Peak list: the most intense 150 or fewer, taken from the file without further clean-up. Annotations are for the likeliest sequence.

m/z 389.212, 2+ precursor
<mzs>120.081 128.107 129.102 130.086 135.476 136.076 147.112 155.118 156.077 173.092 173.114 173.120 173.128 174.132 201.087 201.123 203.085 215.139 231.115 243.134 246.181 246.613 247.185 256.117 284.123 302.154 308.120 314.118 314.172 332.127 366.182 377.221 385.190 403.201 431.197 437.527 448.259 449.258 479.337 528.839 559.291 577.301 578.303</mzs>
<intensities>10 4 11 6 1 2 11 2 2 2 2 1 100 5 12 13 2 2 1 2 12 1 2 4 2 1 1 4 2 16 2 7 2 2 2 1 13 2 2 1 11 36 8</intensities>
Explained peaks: 147.112 y1 +K, 246.181 y2 +V, 377.221 y3 +M, 448.259 y4 +A, 577.301 y5 +E, 201.123 b2 +SL, 129.102 y1-18, 130.086 y1-17, 559.291 y5-18, 173.128 a2, 173.092 int(EA-28), 201.087 int(EA), 203.085 int(AM), 215.139 int(LE-28), 231.115 int(MV), 243.134 int(LE), 302.154 int(AMV), 314.118 int(EAM-18), 314.172 int(LEA), 332.127 int(EAM), 431.197 int(EAMV), 174.132 a2+i, 247.185 y2+i, 449.258 y4+i, 578.303 y5+i
Proposed sequence: SLEAMVK
Match probability: 55%
Also possible: SLEMAVK (45%)

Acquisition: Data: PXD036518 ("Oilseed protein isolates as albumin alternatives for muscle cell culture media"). Experimental condition: organism: Glycine max; material: soybean protein isolate; extract: alkaline extraction, acid precipitation, soluble at pH 7.2, ultrafiltration 3 kDa. Digestion of the proteins employed trypsin. Spectra from Orbitrap Exploris 480, fragmentation method HCD.